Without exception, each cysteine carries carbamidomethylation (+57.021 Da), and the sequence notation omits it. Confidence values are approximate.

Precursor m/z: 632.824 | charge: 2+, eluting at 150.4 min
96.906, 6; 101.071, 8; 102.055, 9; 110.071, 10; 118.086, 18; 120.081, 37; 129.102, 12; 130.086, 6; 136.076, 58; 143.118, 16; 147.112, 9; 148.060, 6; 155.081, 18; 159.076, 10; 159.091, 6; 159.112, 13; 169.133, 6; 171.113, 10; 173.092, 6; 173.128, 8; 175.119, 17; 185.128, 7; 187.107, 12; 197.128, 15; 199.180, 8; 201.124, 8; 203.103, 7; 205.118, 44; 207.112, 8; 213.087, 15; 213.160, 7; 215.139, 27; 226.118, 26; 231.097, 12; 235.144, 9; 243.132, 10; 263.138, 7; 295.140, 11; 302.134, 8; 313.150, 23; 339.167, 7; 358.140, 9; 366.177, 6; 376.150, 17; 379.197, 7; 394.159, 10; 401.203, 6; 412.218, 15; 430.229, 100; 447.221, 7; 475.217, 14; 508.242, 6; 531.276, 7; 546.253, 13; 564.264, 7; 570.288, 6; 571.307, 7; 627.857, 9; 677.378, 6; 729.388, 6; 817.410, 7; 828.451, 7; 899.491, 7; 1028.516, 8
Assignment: ETYVALGTPGASV, 99%
PTMs: none
Elemental formula: C56H89N13O20
Calculated monoisotopic mass: 1263.6347 Da
Explained intensity: 59%
Cleavages seen: 7 of 12
Specificity: one end was not made by the enzyme
Residues the ladder does not order: E1-T2, V4-A5, L6-G7, P9-A11
Fragment matches: {"102.055": "a1", "118.086": "y1", "136.076": "immonium Y", "143.118": "internal VA-CO", "155.081": "internal PG", "159.076": "internal GT", "171.113": "internal VA", "185.128": "internal AL", "187.107": "y2-H2O", "203.103": "a2", "205.118": "y2", "213.087": "b2-H2O", "226.118": "internal PGA", "231.097": "b2", "235.144": "internal YV-CO", "263.138": "internal YV", "313.150": "internal GTPG", "376.150": "b3-H2O", "394.159": "b3", "412.218": "y5-H2O", "430.229": "y5", "475.217": "b4-H2O", "531.276": "y6", "546.253": "b5-H2O", "564.264": "b5", "570.288": "y7-H2O", "817.410": "b8-H2O"}

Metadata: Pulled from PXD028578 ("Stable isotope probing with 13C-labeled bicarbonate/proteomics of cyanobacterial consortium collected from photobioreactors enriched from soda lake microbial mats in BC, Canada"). The sample was taken from Phormidium sp. OSCR. Sample details: material: cell pellet; treatment: 13C-bicarbonate (2% 13C); setting: stirred photobioreactor, 16:8 h light:dark. Proteolysis: trypsin. Instrument and fragmentation method: Q Exactive, HCD.